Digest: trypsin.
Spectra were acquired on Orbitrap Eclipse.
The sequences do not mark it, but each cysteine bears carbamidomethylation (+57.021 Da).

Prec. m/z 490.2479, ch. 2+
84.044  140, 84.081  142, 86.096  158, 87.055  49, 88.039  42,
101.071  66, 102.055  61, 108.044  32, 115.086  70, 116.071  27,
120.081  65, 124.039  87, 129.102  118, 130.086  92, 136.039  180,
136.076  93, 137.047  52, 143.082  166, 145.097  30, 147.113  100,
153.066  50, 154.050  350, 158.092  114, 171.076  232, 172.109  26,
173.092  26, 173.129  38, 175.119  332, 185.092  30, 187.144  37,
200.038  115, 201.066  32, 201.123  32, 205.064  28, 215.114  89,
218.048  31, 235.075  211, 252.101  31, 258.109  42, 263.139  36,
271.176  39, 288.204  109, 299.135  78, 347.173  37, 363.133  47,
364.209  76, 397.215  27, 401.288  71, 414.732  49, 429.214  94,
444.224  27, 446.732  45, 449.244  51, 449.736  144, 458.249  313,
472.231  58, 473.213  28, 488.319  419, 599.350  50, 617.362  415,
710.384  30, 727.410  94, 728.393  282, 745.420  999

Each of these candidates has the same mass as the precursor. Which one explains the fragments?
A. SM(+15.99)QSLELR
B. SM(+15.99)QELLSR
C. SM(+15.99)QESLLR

It's C: SM(+15.99)QESLLR. How many b and y ions match? 7 for A, 7 for B and 9 for C.

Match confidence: 99%
Fragment annotation: {"y6": 745.420, "y4": 488.319, "y5": 617.362, "y1": 175.119, "parent-CH4SO²⁺": 458.249, "y6-NH3": 728.393, "b2-CH4SO": 171.076, "b2": 235.075, "immonium L/I": 86.096, "immonium E-H2O": 84.044, "y1-NH3": 158.092, "y2": 288.204, "y6-H2O": 727.410, "b3-CH4SO": 299.135, "y6-H2O²⁺": 364.209, "y3": 401.288, "immonium Q": 101.071, "immonium E": 102.055, "y5-H2O": 599.350, "y7-CH4SO²⁺": 414.732, "b3": 363.133, "y7²⁺": 446.732, "internal QE": 258.109, "y2-NH3": 271.176, "internal SL-CO": 173.129, "internal SL": 201.123}